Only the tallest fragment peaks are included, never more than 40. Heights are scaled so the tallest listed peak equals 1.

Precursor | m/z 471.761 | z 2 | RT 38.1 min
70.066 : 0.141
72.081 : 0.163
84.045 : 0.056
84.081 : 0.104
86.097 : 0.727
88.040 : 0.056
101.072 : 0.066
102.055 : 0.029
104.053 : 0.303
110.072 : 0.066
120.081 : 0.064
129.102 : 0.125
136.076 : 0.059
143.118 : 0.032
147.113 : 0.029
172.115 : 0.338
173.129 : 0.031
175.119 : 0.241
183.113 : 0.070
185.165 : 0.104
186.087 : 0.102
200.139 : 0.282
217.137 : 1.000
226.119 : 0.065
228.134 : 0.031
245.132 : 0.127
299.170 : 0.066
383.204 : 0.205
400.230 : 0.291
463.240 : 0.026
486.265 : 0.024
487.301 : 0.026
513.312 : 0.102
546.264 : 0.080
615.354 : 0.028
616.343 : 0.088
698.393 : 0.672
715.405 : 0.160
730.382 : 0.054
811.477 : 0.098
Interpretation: MIGQIPQR, 95%
Mods: none
Elemental formula: C40H71N13O11S
Theoretical neutral mass: 941.5117 Da
Intensity explained: 67%
Source protein: Uncharacterized protein (DPMN_064730, A0A9D4CCR3)
Protein's organism: Dreissena polymorpha
Precursor neutral mass: 941.507 Da
Order not shown by the fragments: G3-Q4, P6-Q7
Interpreted peaks: 70.066 imm(P), 84.045 imm(Q-NH3), 86.097 imm(L/I), 101.072 imm(Q), 104.053 imm(M), 175.119 y1, 186.087 internal GQ, 217.137 a2, 226.119 internal PQ, 245.132 b2, 299.170 internal IGQ, 383.204 y3-NH3, 400.230 y3, 513.312 y4, 698.393 y6, 811.477 y7

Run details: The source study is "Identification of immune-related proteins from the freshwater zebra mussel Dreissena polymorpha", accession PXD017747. The sample is from Dreissena polymorpha. Digestion protease: trypsin. Instrument | Q Exactive HF.